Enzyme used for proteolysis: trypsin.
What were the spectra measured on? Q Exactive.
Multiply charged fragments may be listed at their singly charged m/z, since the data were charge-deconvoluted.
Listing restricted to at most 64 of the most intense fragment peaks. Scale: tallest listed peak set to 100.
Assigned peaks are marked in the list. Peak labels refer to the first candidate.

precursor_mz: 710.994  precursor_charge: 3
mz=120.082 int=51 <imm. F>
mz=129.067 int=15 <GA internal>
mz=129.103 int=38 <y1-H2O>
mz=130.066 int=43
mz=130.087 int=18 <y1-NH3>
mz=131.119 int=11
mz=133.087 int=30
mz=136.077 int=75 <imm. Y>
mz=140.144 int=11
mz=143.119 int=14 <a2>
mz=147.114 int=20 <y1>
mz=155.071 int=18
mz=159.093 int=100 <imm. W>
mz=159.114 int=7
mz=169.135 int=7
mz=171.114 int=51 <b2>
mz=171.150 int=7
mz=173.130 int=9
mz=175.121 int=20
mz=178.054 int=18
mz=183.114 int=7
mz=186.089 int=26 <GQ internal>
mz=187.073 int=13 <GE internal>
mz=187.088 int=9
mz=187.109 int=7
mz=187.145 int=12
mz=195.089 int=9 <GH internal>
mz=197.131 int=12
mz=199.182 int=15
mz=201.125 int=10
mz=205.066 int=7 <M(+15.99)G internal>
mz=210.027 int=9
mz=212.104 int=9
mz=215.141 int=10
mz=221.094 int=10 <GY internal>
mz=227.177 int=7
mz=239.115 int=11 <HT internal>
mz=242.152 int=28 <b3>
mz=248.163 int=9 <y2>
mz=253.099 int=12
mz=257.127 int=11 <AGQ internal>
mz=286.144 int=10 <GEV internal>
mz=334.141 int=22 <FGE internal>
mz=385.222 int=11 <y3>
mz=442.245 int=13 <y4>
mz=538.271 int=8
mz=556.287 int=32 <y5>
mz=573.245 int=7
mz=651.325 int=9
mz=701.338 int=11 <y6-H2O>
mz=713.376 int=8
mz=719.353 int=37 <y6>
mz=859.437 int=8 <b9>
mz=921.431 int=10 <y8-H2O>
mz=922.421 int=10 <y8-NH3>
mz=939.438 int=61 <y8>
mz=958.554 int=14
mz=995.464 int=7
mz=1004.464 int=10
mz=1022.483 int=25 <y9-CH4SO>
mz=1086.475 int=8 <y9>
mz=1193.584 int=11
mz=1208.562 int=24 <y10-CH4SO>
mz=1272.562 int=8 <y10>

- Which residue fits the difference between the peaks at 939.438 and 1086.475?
  For a gap of 147.037, the match is methionine (M) with oxidation, with residue mass 147.035.

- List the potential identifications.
  LGAGQFGEVWM(+15.99)GYYNGHTK
Probability correct: 0.99
Other contenders: n/a

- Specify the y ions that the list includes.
  y1, y2, y3, y4, y5, y6, y8, y9 and y10.

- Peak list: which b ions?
  b2, b3 and b9.

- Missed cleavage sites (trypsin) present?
  Zero missed sites.

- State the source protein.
  Tyrosine-protein kinase Lck (LCK, P06239), residues 251 to 269.